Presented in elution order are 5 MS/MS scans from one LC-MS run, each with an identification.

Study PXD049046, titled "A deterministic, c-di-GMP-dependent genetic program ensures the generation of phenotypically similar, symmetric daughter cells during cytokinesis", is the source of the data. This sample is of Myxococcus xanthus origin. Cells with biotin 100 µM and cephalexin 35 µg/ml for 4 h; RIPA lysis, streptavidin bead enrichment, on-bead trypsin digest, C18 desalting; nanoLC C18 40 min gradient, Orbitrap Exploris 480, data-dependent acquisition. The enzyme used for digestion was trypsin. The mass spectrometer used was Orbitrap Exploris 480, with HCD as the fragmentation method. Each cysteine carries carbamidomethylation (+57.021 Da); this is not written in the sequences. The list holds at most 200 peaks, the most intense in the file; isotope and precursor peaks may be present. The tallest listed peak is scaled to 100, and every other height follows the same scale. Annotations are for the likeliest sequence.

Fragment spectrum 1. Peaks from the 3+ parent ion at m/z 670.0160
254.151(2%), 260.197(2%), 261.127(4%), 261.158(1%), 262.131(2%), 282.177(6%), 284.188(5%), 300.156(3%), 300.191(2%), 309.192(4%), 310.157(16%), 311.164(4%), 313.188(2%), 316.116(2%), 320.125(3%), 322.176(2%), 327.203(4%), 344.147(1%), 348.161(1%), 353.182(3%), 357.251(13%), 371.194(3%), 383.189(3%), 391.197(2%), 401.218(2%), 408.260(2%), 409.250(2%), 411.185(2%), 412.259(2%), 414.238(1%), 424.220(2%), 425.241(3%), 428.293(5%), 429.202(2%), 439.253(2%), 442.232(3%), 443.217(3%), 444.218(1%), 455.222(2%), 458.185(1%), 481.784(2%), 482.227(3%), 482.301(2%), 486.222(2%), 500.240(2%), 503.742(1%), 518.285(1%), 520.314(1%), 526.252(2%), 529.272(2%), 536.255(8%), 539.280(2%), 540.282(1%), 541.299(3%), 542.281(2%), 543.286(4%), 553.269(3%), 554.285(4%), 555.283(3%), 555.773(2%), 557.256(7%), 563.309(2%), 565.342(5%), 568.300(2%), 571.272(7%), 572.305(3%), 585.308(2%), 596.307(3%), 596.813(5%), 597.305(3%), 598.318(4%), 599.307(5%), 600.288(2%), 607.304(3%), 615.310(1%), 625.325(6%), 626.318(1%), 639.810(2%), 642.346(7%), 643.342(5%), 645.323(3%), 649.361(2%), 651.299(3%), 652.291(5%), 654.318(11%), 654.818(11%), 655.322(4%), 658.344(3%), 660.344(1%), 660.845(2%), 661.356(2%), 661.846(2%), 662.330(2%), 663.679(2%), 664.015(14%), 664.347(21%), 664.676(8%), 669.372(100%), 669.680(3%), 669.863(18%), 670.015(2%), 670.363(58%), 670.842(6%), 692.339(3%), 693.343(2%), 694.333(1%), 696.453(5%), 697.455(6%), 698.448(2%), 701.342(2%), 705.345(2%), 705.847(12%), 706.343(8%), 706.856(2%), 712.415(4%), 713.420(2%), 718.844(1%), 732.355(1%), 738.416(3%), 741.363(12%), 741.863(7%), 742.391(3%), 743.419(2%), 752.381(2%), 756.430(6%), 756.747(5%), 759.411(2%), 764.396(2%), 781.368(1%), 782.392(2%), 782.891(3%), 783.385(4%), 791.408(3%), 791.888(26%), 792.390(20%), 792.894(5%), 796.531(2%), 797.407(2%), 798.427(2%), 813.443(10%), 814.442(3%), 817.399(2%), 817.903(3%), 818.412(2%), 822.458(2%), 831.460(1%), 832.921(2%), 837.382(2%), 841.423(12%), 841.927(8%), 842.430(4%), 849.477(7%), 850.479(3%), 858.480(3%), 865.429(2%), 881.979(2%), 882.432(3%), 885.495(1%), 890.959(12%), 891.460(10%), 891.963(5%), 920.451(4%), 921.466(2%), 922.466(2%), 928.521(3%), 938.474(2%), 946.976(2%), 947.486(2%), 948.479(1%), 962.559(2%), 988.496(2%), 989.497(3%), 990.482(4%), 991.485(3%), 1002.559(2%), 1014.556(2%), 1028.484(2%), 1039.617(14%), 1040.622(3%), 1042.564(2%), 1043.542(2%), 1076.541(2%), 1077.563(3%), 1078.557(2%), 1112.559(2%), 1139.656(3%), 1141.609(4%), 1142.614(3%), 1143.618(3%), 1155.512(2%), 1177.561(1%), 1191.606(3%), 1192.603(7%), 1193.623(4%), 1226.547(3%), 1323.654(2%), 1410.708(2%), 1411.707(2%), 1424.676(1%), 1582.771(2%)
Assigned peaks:
260.197 → y_2 +IK
357.251 → y_3 +P
428.293 → y_4 +A
565.342 → y_5 +H
712.415 → y_6 +F
849.477 → y_7 +H
425.241 → y_7^2+
962.559 → y_8 +L
481.784 → y_8^2+
1192.603 → y_10 +DD
596.813 → y_10^2+
1323.654 → y_11 +M
662.330 → y_11^2+
705.847 → y_12^2+ +S
741.363 → y_13^2+ +A
1582.771 → y_14 +T
791.888 → y_14^2+
841.423 → y_15^2+ +V
890.959 → y_16^2+ +V
327.203 → b_3 +QVV
732.355 → y_13-H2O^2+
782.891 → y_14-H2O^2+
783.385 → y_14-NH3^2+
832.921 → y_15-NH3^2+
309.192 → b_3-H2O
408.260 → b_4-H2O
409.250 → b_4-NH3
798.427 → b_8-H2O
1028.484 → b_10-H2O
639.810 → b_12-H2O^2+
817.399 → b_15-H2O^2+
664.015 → precursor-H2O^3+
664.347 → precursor-NH3^3+
670.015 → precursor^3+
300.191 → internal-VVT
344.147 → internal-DDL
664.676 → precursor-NH3^3+ M+1
706.343 → y_12^2+ M+1
713.420 → y_6 M+1
741.863 → y_13^2+ M+1
792.390 → y_14^2+ M+1
792.894 → y_14^2+ M+2
817.903 → b_15-H2O^2+ M+1
818.412 → b_15-H2O^2+ M+2
841.927 → y_15^2+ M+1
842.430 → y_15^2+ M+2
850.479 → y_7 M+1
891.460 → y_16^2+ M+1
891.963 → y_16^2+ M+2
Peptide: QVVVTASMDDLHFHAPIK
How sure: 0.99
Backbone bonds with an ion: 14 of 17
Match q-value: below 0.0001
Observed mass: 2007.026 Da

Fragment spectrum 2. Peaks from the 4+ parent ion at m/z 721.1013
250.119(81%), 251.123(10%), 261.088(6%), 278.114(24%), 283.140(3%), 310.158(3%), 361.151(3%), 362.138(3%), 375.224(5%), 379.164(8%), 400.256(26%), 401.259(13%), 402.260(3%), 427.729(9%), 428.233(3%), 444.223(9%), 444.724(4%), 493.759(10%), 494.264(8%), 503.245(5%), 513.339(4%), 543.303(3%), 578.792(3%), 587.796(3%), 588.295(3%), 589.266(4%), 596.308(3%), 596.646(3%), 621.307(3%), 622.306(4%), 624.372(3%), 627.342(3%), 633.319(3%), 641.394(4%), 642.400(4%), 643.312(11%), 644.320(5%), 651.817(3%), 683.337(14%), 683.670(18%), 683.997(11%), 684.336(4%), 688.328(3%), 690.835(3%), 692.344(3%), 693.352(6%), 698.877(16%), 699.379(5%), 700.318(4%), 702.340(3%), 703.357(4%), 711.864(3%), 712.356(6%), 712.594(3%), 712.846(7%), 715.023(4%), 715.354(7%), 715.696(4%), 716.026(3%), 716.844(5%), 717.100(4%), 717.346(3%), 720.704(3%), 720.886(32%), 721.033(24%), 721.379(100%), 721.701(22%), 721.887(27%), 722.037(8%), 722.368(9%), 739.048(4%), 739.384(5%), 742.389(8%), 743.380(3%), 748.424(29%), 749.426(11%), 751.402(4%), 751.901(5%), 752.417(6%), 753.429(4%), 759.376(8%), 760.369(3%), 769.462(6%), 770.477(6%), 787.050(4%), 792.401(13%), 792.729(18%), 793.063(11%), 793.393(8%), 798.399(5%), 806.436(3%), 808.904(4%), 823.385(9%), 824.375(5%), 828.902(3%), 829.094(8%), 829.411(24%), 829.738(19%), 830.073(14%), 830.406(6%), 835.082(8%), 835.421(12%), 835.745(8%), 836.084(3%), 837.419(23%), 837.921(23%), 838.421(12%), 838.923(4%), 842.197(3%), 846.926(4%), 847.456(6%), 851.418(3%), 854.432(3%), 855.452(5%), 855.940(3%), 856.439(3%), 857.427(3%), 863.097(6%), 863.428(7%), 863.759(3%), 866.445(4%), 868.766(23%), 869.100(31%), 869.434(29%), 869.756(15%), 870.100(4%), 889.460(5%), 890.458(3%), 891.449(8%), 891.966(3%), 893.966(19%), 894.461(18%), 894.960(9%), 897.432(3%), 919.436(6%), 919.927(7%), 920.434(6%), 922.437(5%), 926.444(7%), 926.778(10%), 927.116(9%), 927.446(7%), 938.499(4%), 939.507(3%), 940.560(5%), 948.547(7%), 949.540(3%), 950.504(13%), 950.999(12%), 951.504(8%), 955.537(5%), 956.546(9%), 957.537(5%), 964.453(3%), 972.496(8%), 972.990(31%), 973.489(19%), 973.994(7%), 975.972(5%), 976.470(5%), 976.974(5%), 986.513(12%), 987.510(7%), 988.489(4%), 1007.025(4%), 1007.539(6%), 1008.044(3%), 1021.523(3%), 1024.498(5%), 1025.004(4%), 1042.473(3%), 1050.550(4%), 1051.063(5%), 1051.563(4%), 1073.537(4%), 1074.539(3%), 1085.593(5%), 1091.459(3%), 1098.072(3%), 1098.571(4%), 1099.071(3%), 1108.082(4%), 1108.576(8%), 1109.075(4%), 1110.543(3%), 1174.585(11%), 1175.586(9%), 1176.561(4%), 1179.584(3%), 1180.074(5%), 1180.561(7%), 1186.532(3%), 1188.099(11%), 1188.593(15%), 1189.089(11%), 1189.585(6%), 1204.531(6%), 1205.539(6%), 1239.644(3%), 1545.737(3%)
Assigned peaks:
375.224 → y_3 +EVK
748.424 → y_6 +PYI
948.547 → y_8 +TV
1085.593 → y_9 +H
543.303 → y_9^2+
751.402 → y_13^2+
808.904 → y_14^2+ +D
837.419 → y_15^2+ +G
893.966 → y_16^2+ +L
596.308 → y_16^3+
950.504 → y_17^2+ +L
1007.025 → y_18^2+ +L
1050.550 → y_19^2+ +S
1108.082 → y_20^2+ +D
739.048 → y_20^3+
1188.099 → y_21^2+ +C
792.401 → y_21^3+
835.082 → y_22^3+ +Q
868.766 → y_23^3+ +T
278.114 → b_2 +NY
379.164 → b_3 +T
742.389 → y_13-H2O^2+
828.902 → y_15-NH3^2+
1179.584 → y_21-NH3^2+
261.088 → b_2-NH3
361.151 → b_3-H2O
362.138 → b_3-NH3
250.119 → a_2
716.844 → precursor-NH3^4+
251.123 → a_2 M+1
596.646 → y_16^3+ M+1
717.100 → precursor-NH3^4+ M+1
717.346 → precursor-NH3^4+ M+2
739.384 → y_20^3+ M+1
749.426 → y_6 M+1
751.901 → y_13^2+ M+1
792.729 → y_21^3+ M+1
793.063 → y_21^3+ M+2
793.393 → y_21^3+ M+3
835.421 → y_22^3+ M+1
837.921 → y_15^2+ M+1
838.421 → y_15^2+ M+2
838.923 → y_15^2+ M+3
869.100 → y_23^3+ M+1
869.434 → y_23^3+ M+2
894.461 → y_16^2+ M+1
894.960 → y_16^2+ M+2
950.999 → y_17^2+ M+1
951.504 → y_17^2+ M+2
1108.576 → y_20^2+ M+1
1109.075 → y_20^2+ M+2
1188.593 → y_21^2+ M+1
1189.089 → y_21^2+ M+2
1189.585 → y_21^2+ M+3
Peptide: NYTQCDSLLLGDKCGAHTVPYIEVK
How sure: 0.99
Backbone bonds with an ion: 15 of 24
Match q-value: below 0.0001
Observed mass: 2880.376 Da

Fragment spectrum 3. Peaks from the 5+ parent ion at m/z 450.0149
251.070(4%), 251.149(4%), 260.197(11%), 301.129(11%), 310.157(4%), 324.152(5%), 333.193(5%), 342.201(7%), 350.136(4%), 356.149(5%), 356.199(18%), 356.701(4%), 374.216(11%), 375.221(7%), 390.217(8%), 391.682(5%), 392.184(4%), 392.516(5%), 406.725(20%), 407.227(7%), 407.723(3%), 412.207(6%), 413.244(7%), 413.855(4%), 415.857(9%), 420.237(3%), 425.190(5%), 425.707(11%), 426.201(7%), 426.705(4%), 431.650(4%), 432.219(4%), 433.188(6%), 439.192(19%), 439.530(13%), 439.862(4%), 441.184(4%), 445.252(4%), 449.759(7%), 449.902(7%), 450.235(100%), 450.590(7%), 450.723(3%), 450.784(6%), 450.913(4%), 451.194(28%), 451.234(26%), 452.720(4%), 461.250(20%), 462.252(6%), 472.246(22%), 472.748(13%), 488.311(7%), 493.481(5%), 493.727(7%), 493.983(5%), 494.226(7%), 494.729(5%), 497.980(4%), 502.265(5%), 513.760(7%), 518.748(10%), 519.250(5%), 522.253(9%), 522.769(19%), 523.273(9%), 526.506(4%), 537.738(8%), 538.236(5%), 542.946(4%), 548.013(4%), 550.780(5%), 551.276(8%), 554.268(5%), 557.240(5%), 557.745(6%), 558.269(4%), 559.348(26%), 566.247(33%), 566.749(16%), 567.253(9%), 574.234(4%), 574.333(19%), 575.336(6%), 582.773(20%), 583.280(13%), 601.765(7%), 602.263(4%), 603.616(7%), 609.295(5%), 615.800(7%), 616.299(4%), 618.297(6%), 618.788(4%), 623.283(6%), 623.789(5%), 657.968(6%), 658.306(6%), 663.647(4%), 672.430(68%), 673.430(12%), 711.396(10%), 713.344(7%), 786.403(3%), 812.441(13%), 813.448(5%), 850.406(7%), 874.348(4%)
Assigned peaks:
333.193 → y_2 +WK
390.217 → y_3 +G
461.250 → y_4 +A
574.333 → y_5 +I
711.396 → y_6 +H
356.199 → y_6^2+
812.441 → y_7 +T
406.725 → y_7^2+
472.246 → y_8^2+ +M
522.769 → y_9^2+ +T
615.800 → y_11^2+ +DA
663.647 → y_17^3+
558.269 → b_5
391.682 → b_7^2+ +SH
566.247 → b_10^2+ +SFD
601.765 → b_11^2+ +A
513.760 → y_9-H2O^2+
557.240 → b_10-H2O^2+
350.136 → internal-SFD
356.701 → y_6^2+ M+1
392.184 → b_7^2+ M+1
407.227 → y_7^2+ M+1
462.252 → y_4 M+1
472.748 → y_8^2+ M+1
523.273 → y_9^2+ M+1
557.745 → b_10-H2O^2+ M+1
566.749 → b_10^2+ M+1
567.253 → b_10^2+ M+2
575.336 → y_5 M+1
602.263 → b_11^2+ M+1
616.299 → y_11^2+ M+1
813.448 → y_7 M+1
Peptide: GSIYHSHSFDATMTHIAGWK
How sure: 0.99
Backbone bonds with an ion: 13 of 19
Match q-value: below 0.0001
Observed mass: 2245.038 Da

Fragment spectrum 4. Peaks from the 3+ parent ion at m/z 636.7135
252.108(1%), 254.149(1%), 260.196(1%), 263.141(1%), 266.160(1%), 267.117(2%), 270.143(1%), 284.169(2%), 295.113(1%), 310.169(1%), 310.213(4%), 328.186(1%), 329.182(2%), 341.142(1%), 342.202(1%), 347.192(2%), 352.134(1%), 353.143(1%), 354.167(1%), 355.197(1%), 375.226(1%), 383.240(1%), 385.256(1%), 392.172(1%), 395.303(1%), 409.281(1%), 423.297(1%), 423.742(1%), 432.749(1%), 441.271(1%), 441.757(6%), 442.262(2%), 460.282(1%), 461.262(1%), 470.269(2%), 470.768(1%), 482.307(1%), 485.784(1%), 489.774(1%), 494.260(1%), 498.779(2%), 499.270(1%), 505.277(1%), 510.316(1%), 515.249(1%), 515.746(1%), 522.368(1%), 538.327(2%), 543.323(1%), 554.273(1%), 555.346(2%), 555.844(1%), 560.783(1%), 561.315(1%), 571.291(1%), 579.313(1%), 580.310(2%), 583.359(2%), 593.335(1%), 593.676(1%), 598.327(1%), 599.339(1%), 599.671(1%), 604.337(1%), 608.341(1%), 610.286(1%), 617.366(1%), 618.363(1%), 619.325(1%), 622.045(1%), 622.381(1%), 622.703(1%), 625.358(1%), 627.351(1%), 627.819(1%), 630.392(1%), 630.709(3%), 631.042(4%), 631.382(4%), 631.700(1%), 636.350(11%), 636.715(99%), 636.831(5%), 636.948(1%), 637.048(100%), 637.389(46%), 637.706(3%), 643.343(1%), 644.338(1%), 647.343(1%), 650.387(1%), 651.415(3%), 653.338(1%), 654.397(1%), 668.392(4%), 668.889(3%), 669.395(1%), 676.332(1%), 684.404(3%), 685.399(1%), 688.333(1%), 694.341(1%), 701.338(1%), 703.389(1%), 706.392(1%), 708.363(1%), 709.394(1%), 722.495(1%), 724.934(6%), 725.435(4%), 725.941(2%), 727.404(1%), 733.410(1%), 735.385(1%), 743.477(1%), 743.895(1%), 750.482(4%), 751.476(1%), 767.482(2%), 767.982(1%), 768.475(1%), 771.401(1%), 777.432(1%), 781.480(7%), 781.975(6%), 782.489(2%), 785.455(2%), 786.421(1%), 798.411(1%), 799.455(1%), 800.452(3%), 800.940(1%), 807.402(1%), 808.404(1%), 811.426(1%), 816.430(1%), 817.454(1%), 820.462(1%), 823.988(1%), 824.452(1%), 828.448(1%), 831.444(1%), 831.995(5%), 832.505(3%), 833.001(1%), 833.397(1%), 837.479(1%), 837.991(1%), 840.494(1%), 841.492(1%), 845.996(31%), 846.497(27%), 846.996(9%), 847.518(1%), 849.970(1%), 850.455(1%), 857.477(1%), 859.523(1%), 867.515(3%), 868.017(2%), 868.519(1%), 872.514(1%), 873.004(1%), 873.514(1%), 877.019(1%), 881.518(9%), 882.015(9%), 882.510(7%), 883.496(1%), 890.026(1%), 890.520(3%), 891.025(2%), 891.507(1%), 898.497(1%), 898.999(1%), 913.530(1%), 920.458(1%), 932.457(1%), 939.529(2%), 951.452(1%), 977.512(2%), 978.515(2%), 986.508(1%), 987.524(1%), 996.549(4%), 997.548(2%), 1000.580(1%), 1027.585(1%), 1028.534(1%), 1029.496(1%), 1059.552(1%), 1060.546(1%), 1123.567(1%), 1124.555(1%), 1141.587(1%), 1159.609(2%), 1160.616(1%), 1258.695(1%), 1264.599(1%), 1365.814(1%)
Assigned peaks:
347.192 → y_3 +EAK
460.282 → y_4 +L
799.455 → y_7 +PEI
1365.814 → y_12
543.323 → b_5
727.404 → b_7 +PS
840.494 → b_8 +I
555.346 → b_10^2+ +LR
668.392 → b_12^2+ +PE
724.934 → b_13^2+ +I
781.480 → b_14^2+ +L
845.996 → b_15^2+ +E
881.518 → b_16^2+ +A
329.182 → y_3-H2O
684.404 → y_6-H2O
867.515 → y_16-H2O^2+
709.394 → b_7-H2O
355.197 → b_7-H2O^2+
837.479 → b_15-NH3^2+
872.514 → b_16-H2O^2+
873.004 → b_16-NH3^2+
630.709 → precursor-H2O^3+
631.042 → precursor-NH3^3+
636.715 → precursor^3+
555.844 → b_10^2+ M+1
637.048 → precursor^3+ M+1
668.889 → b_12^2+ M+1
669.395 → b_12^2+ M+2
725.435 → b_13^2+ M+1
725.941 → b_13^2+ M+2
781.975 → b_14^2+ M+1
841.492 → b_8 M+1
846.497 → b_15^2+ M+1
846.996 → b_15^2+ M+2
868.017 → y_16-H2O^2+ M+1
868.519 → y_16-H2O^2+ M+2
882.015 → b_16^2+ M+1
882.510 → b_16^2+ M+2
Peptide: RTTLAPSILRPEILEAK
How sure: 0.99
Backbone bonds with an ion: 9 of 16
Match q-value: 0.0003
Observed mass: 1907.119 Da

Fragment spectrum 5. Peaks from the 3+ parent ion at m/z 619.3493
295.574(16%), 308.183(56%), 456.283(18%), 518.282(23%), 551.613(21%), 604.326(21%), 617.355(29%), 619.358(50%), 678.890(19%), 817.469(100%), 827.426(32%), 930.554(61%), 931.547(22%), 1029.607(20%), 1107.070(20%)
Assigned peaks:
518.282 → y_4
617.355 → y_5 +V
817.469 → y_7 +SL
930.554 → y_8 +I
456.283 → b_5
827.426 → b_8 +NEQ
Peptide: TLAGINEQVISLVEELK
How sure: 0.90
Backbone bonds with an ion: 6 of 16
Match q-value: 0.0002
Observed mass: 1855.026 Da